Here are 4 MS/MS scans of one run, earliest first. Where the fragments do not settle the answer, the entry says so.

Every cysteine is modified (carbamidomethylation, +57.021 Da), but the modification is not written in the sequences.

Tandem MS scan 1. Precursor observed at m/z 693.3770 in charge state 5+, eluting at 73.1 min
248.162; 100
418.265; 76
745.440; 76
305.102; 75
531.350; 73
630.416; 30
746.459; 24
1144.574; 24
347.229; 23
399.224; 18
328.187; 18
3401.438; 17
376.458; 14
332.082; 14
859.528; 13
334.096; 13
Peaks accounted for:
| m/z | ion |
|---|---|
| 248.162 | y2 |
| 328.187 | internal-VID |
| 347.229 | y3 |
| 399.224 | internal-DVIA |
| 418.265 | y4 |
| 531.350 | y5 |
| 630.416 | y6 |
| 745.440 | y7 |
| 1144.574 | b10 |
Peptide: VEFGHGLFEKPVSIDSIFEKDEVIDVIAVTK via the M+2 peak
P(correct): 0.60

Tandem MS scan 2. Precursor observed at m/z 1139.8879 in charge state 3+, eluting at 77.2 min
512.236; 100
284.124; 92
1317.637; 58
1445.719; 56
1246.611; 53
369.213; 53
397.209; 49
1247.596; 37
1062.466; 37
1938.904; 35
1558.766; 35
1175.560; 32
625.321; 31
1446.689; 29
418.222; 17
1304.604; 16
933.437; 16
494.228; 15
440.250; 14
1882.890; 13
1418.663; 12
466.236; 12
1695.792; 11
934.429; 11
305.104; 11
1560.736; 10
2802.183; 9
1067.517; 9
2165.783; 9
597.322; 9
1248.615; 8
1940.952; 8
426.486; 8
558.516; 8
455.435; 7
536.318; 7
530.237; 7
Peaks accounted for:
| m/z | ion |
|---|---|
| 284.124 | internal-PEG |
| 397.209 | internal-PEGI |
| 418.222 | y3 |
| 512.236 | internal-PEGID |
| 625.321 | internal-PEGIDI |
| 933.437 | y7 |
| 1062.466 | y8 |
| 1175.560 | y9 |
| 1246.611 | y10 |
| 1304.604 | y22(2+) |
| 1317.637 | y11 |
| 1418.663 | y24(2+) |
| 1445.719 | y12 |
| 1558.766 | y13 |
| 1938.904 | y17 |
Peptide: LAPEGIDIYYEN(deam)VGGEHLQAALECLNQWGR via the M+1 peak
P(correct): 0.85
Calculated mass: 3415.6143 Da

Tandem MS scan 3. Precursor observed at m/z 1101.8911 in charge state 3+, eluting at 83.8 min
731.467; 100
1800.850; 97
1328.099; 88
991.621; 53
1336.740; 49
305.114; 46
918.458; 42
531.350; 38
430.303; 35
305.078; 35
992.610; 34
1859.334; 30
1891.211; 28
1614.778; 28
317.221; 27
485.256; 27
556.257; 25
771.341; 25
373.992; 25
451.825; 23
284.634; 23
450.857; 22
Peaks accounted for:
| m/z | ion |
|---|---|
| 317.221 | y3 |
| 430.303 | y4 |
| 531.350 | y5 |
| 731.467 | y7 |
| 918.458 | b10 |
| 991.621 | y9 |
| 1336.740 | y12 |
Peptide: AALSSSSSNITVVDAVDADYDTEFLSLTLAVK via the M+1 peak
P(correct): 0.60

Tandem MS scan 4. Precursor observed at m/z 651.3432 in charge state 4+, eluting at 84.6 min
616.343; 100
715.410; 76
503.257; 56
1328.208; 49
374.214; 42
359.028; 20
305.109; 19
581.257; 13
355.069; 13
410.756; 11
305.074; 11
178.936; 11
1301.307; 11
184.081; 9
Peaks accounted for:
| m/z | ion |
|---|---|
| 374.214 | y3 |
| 503.257 | y4 |
| 616.343 | y5 |
| 715.410 | y6 |
Peptide: QTLDSAIGDVHELVNFFVIEAQR via the M+1 peak
P(correct): 0.55

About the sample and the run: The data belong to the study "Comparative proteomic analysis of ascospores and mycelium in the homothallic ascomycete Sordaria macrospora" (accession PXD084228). Organism(s): Sordaria macrospora. Conditions of this sample: genotype: wild type; medium: SWG medium. Proteins were digested with trypsin. The spectra come from Q Exactive HF, and fragmentation was by HCD.